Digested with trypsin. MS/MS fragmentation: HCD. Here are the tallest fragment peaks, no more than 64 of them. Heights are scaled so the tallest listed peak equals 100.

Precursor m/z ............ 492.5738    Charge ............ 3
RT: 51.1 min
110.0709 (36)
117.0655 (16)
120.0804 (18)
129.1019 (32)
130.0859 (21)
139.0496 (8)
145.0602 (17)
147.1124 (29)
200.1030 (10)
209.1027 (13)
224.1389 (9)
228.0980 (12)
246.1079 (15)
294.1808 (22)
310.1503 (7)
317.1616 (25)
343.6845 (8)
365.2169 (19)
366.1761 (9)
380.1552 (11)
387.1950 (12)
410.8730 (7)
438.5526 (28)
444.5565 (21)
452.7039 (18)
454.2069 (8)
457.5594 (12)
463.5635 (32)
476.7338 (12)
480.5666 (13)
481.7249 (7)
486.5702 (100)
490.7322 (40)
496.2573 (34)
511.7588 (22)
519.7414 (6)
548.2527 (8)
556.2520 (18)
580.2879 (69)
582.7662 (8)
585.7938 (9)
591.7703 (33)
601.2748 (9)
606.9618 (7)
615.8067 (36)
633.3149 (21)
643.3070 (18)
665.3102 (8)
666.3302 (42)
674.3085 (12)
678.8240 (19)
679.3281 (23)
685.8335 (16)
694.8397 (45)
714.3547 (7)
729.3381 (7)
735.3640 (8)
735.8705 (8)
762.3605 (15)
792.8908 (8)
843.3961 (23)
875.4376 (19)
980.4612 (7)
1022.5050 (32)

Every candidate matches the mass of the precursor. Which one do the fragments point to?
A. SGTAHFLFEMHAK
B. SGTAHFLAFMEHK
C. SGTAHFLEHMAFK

Option C.

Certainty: 99%
Identified fragments: 110.0709 = Imm-H | 117.0655 = a2+ | 120.0804 = Imm-F | 129.1019 = y1-H2O+ | 130.0859 = y1-NH3+ | 145.0602 = b2+ | 147.1124 = y1+ | 209.1027 = internal AH | 228.0980 = b3-H2O+ | 246.1079 = b3+ | 294.1808 = y2+ | 310.1503 = internal TAH | 317.1616 = y5++ | 365.2169 = y3+ | 410.8730 = y10+++ | 444.5565 = y11+++ | 454.2069 = b5+ | 463.5635 = y12+++ | 481.7249 = b9-H2O++ | 486.5702 = prec-H2O+++ | 490.7322 = b9++ | 496.2573 = y4+ | 511.7588 = y8++ | 556.2520 = b10++ | 580.2879 = y9++ | 582.7662 = b11-H2O++ | 591.7703 = b11++ | 601.2748 = b6+ | 615.8067 = y10++ | 633.3149 = y5+ | 665.3102 = b12++ | 666.3302 = y11++ | 685.8335 = y12-H2O++ | 694.8397 = y12++ | 714.3547 = b7+ | 762.3605 = y6+ | 843.3961 = b8+ | 875.4376 = y7+ | 980.4612 = b9+ | 1022.5050 = y8+